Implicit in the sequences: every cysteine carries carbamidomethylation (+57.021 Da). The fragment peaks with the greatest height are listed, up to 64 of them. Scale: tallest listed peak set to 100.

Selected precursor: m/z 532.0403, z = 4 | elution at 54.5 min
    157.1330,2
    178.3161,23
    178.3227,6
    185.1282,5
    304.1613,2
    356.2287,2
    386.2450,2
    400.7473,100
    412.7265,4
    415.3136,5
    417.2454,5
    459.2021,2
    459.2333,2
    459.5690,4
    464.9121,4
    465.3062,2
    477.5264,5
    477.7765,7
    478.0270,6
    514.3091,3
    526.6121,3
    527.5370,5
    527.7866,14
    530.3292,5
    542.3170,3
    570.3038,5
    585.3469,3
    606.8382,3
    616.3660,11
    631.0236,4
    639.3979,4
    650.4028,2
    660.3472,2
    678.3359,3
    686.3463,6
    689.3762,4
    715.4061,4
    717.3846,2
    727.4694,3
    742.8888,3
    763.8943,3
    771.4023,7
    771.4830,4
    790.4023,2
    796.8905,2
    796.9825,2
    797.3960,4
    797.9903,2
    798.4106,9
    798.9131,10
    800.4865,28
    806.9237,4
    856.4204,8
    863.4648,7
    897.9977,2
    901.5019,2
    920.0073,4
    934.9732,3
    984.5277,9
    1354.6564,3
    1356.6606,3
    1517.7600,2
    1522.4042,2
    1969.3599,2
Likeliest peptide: KLRDAGITPNEGSANAILER
Confidence: firm, 99%
Modifications: none | Elemental formula: C89H153N29O31 | Calculated monoisotopic mass: 2124.1287 Da | Error: +1.6 ppm | Explained intensity: 33% | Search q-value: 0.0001 | Stretches of unproven order: K1-R3, T8-N10, G12-A14
Peak annotations:
304.1613	y2
417.2454	y3
530.3292	y4
715.4061	y6
686.3463	y13^2+
742.8888	y14^2+
771.4023	y15^2+
806.9237	y16^2+
514.3091	z4
585.3469	z5
678.3359	z13^2+
798.9131	z16^2+
856.4204	z17^2+
798.4106	b16^2+
570.3038	b17^3+
415.3136	c3
771.4830	c7
386.2450	c7^2+
542.3170	c10^2+
606.8382	c11^2+
863.4648	c17^2+
920.0073	c18^2+
984.5277	c19^2+
1354.6564	y13-NH3
527.5370	precursor-H2O^4+
527.7866	precursor-NH3^4+

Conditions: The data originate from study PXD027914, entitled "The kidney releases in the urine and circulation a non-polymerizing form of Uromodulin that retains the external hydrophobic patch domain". Experimental condition: organism: Homo sapiens; method: Orbitrap Fusion Lumos, trypsin digest, EThcD. The proteins were cleaved with trypsin. Peptide fragmentation: EThcD.